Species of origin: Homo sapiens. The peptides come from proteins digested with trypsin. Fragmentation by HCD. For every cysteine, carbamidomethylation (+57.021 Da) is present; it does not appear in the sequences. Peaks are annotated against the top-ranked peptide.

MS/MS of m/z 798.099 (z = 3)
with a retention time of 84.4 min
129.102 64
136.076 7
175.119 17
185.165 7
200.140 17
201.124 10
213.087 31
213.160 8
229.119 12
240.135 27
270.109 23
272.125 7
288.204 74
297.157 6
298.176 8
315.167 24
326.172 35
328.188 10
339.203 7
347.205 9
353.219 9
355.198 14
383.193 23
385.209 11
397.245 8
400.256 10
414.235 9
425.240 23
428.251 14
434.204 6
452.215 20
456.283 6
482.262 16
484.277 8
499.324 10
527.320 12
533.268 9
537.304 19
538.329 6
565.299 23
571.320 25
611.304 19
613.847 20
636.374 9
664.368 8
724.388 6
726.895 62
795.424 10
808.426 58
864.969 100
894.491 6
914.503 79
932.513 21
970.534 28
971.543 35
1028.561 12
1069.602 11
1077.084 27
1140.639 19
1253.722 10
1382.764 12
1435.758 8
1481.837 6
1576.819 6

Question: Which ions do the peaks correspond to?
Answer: 175.12 (y1 +R) | 347.21 (y3 +TA) | 533.27 (y5 +GE) | 613.85 (y11^2+) | 726.90 (y13^2+ +PE) | 808.43 (y14^2+ +Y) | 864.97 (y15^2+ +L) | 914.50 (y16^2+ +V) | 1028.56 (y18^2+ +DI) | 1077.08 (y19^2+ +P) | 240.14 (b2 +(-17.03)-QK) | 452.22 (b4 +PD) | 565.30 (b5 +I) | 664.37 (b6 +V) | 1435.76 (y13-NH3) | 434.20 (b4-H2O) | 537.30 (a5) | 636.37 (a6) | 326.17 (int PDI) | 328.19 (int DIV) | 425.24 (int PDIV) | 136.08 (Y immonium)

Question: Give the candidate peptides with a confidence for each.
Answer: (-17.03)-QKPDIVLYPEPVRVLEGETAR (near certain, 99%)

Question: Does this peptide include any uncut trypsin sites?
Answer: 1 skipped, after R13.

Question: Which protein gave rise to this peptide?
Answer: Titin (TTN, Q8WZ42), residues 1839 to 1859.